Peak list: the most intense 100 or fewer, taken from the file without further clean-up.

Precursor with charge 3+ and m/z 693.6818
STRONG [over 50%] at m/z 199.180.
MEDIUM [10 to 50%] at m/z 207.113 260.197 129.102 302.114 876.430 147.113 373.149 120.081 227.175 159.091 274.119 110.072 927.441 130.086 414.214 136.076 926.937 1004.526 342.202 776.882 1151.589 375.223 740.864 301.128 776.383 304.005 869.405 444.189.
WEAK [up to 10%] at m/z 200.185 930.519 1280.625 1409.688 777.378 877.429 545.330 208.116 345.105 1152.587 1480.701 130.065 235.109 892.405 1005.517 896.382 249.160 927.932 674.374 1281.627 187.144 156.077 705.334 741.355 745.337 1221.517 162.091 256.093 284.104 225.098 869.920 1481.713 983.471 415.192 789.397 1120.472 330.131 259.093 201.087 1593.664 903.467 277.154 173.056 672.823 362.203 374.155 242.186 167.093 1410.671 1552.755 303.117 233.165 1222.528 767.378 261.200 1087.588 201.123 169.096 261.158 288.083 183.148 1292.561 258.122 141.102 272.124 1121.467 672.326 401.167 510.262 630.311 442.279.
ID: IIDWAAEEFKSDEGIDLK
Estimated probability: 99%
Not ruled out: n/a
Molecular formula: C94H143N21O32 | Calculated monoisotopic mass: 2078.0208 Da | Intensity explained: 64% | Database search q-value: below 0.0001 | Source protein: Chaperone protein DnaK (dnaK, A0AAI8MM49) | Residues: 230-247 | Measured neutral mass: 2078.024 Da | Residues the ladder does not order: G14-I15
Fragment assignments:
m/z 199.180: a2
m/z 260.197: y2
m/z 129.102: y1-H2O
m/z 302.114: internal DW
m/z 876.430: y8
m/z 147.113: y1
m/z 373.149: internal DWA
m/z 120.081: imm(F)
m/z 227.175: b2
m/z 159.091: imm(W)
m/z 274.119: internal DW-CO
m/z 927.441: y16²⁺ 13C
m/z 130.086: y1-NH3
m/z 926.937: y16²⁺
m/z 1004.526: y9
m/z 342.202: b3
m/z 776.882: y14²⁺ 13C
m/z 1151.589: y10
m/z 375.223: y3
m/z 740.864: y13²⁺
m/z 776.383: y14²⁺
m/z 869.405: y15²⁺
m/z 444.189: internal DWAA
m/z 200.185: a2 13C
m/z 1280.625: y11
m/z 1409.688: y12
m/z 777.378: y14²⁺ 13C2
m/z 877.429: y8 13C
m/z 545.330: y5
m/z 1152.587: y10 13C
m/z 1480.701: y13
m/z 674.374: y6
m/z 1281.627: y11 13C
m/z 705.334: y12²⁺
m/z 1481.713: y13 13C
m/z 983.471: y17²⁺
m/z 789.397: y7
m/z 330.131: internal AEE
m/z 259.093: internal EE
m/z 201.087: internal AE
m/z 374.155: internal DWA 13C
m/z 242.186: y2-H2O
m/z 303.117: internal DW 13C
m/z 767.378: y14-H2O²⁺
m/z 261.200: y2 13C
m/z 258.122: internal WA
m/z 272.124: internal AAE
m/z 401.167: internal AAEE
m/z 510.262: b4-H2O

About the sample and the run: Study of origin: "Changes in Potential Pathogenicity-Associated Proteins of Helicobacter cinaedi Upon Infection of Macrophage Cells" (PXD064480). The biological source of the sample is Helicobacter cinaedi CCUG 18818 = ATCC BAA-847. Digestion: trypsin. Analysis was carried out on Q Exactive HF.